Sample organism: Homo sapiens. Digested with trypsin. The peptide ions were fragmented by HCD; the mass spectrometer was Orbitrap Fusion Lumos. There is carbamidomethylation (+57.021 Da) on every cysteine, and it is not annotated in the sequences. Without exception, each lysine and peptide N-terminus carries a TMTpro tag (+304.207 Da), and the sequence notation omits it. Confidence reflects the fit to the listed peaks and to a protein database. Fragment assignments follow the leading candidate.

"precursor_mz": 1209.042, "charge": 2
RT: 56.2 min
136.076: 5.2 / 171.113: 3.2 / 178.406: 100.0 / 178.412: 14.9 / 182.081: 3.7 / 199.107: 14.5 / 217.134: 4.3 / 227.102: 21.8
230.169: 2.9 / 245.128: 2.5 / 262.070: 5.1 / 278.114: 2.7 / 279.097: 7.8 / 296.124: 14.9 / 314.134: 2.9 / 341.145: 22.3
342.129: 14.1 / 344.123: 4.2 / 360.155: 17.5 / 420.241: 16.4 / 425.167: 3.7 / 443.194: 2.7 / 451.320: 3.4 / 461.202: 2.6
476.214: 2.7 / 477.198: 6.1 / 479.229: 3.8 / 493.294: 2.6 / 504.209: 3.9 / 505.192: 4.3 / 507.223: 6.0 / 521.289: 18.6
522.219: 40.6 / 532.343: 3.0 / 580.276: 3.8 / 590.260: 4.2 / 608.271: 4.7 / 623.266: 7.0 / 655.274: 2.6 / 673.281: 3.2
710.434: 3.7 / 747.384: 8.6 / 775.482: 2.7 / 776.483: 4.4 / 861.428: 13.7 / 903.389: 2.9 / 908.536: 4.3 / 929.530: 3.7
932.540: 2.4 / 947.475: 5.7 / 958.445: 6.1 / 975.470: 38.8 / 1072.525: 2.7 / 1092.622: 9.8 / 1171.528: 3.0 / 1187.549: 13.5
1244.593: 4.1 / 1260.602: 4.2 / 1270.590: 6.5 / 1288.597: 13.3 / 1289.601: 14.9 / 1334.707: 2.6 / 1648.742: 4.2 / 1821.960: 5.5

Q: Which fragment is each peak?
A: [(182.081, "y1"), (296.124, "y2"), (425.167, "y3"), (522.219, "y4"), (623.266, "y5"), (420.241, "b1"), (521.289, "b2"), (747.384, "b4"), (861.428, "b5"), (975.470, "b6"), (1072.525, "b7"), (1187.549, "b8"), (1288.597, "b9"), (278.114, "y2-18"), (279.097, "y2-17"), (504.209, "y4-18"), (505.192, "y4-17"), (958.445, "b6-17"), (1270.590, "b9-18"), (493.294, "a2"), (947.475, "a6"), (1260.602, "a9"), (314.134, "internal PDT"), (341.145, "internal PEN"), (360.155, "internal PFD"), (461.202, "internal DTPF"), (507.223, "internal PFDF"), (608.271, "internal PFDFT"), (673.281, "internal PDTPFD"), (136.076, "immonium Y"), (1289.601, "b9 isotope")]

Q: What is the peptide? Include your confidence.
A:
  DTPENNPDTPFDFTPENY (confidence 0.99)

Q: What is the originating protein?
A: NADH dehydrogenase [ubiquinone] flavoprotein 2, mitochondrial (NDUFV2, P19404), residues 43 to 60.

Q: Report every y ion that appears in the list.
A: y1, y2, y3, y4 and y5.